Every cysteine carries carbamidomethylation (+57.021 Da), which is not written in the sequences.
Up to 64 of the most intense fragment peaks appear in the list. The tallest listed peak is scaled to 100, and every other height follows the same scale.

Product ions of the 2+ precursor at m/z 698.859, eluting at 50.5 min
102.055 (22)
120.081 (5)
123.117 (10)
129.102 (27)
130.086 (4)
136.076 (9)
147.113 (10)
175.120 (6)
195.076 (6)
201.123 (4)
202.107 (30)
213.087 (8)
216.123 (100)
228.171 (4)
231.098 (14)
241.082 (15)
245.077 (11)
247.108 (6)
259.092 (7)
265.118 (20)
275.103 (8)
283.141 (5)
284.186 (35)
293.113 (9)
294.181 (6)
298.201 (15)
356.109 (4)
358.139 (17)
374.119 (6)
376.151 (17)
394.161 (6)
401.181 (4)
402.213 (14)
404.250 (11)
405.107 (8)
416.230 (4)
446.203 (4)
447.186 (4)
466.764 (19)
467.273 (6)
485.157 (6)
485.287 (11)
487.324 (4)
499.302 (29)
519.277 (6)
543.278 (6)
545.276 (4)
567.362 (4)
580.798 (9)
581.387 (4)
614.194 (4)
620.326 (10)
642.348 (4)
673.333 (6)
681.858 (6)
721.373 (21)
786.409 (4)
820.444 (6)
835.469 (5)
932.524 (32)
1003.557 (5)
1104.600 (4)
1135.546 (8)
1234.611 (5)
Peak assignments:
102.055: a1
129.102: y1-H2O
130.086: y1-NH3
136.076: immonium Y
147.113: y1
265.118: a2
275.103: b2-H2O
283.141: int. PGQ
293.113: b2
376.151: b3-H2O
394.161: b3
446.203: int. PGQY
447.186: b4-H2O
466.764: y8++
487.324: y4
545.276: int. PGQYV
673.333: int. PGQYVQ
835.469: y7
932.524: y8
1003.557: y9
1104.600: y10
Peptide: EYTAPGQYVQIK
Est. probability: 99%
Runners-up: nothing close
Modifications: none | Molecular formula: C64H97N15O20 | Theoretical neutral mass: 1395.7034 Da | Intensity explained: 31% | Backbone bonds with an ion: 6 of 11 | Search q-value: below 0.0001 | Protein: Oxidoreductase FAD/NAD(P)-binding domain-containing protein (Esi_0308_0003, D7FWK8) | Taxon: Ectocarpus siliculosus | Order taken from the database: E1-Y2, G6-Y8, V9-I11

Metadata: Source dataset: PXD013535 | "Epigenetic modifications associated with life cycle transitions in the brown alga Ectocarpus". The sample was sourced from Ectocarpus siliculosus. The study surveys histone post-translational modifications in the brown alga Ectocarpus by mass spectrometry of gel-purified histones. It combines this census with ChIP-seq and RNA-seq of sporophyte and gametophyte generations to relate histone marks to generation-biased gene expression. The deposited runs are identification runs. Recorded for this sample: strain: Ec32; material: histones from isolated nuclei; extract: acid-extracted histones, SDS-PAGE gel band, protease digest. The proteins underwent trypsin digestion. Recorded with HCD fragmentation (instrument: Q Exactive HF-X).